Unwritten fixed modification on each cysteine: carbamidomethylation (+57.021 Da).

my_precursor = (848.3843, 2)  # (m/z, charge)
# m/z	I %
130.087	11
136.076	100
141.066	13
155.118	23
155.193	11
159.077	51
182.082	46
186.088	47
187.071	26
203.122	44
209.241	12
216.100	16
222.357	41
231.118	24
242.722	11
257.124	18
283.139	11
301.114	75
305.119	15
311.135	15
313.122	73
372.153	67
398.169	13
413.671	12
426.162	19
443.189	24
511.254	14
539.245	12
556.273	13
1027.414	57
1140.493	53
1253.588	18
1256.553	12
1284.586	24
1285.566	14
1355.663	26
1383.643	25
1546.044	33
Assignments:
1253.59: y10
372.15: b3 +[Gln->pyro-Glu]-QM[Oxidation]L
443.19: b4 +A
426.16: b4-NH3
Leading candidate: [Gln->pyro-Glu]-QM[Oxidation]LAEEMFASPRMR
ID confidence: 0.60

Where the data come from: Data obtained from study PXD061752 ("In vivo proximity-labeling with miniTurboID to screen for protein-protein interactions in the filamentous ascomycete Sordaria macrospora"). The biological source of the sample is Sordaria macrospora. Sample conditions: material: mycelium, biotin affinity-enriched proteins; medium: Biomalt maize medium. Protease for the digest: trypsin. Measurements were performed with Q Exactive HF as the instrument. Where isotope peaks gave a fragment's charge, it was converted to its singly charged m/z.